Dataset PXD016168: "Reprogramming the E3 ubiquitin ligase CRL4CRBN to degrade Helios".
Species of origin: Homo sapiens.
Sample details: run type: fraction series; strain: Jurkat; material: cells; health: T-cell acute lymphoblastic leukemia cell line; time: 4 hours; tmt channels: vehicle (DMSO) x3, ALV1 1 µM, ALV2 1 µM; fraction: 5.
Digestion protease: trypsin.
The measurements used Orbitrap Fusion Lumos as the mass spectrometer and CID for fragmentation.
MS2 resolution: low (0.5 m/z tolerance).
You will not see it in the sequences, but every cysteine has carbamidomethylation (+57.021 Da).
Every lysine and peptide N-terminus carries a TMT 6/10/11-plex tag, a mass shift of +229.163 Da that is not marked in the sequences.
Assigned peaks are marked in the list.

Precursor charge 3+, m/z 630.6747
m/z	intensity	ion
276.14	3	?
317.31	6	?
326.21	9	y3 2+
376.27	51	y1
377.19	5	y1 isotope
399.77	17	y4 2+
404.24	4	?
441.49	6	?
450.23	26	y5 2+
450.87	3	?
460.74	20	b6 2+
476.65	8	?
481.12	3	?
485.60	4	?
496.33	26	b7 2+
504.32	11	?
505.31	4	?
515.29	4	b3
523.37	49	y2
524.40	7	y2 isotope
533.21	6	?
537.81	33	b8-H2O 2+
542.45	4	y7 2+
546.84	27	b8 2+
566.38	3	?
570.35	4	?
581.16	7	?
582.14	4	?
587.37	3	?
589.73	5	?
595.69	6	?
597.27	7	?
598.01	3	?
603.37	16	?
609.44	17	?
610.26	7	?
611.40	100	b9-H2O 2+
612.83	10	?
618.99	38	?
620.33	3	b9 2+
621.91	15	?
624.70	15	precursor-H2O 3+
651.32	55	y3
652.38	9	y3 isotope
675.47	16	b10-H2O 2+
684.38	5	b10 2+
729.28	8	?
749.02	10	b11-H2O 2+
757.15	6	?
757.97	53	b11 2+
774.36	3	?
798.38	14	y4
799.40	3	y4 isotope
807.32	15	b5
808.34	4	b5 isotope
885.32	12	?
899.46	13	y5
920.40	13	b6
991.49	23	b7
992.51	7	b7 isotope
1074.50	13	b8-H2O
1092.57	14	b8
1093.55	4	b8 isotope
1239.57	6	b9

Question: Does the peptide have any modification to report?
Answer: Yes, this peptide has oxidation on M11.

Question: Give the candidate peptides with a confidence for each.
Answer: EGVYELATFQM[+15.9949]K
Est. probability: 0.99

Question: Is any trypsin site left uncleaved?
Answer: No missed cleavages.

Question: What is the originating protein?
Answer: Protein NipSnap homolog 3A (NIPSNAP3A, Q9UFN0), residues 143 to 154.

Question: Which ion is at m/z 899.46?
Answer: The peak at m/z 899.46 is the ion y5, which here means the last 5 residues (TFQMK), charge 1+.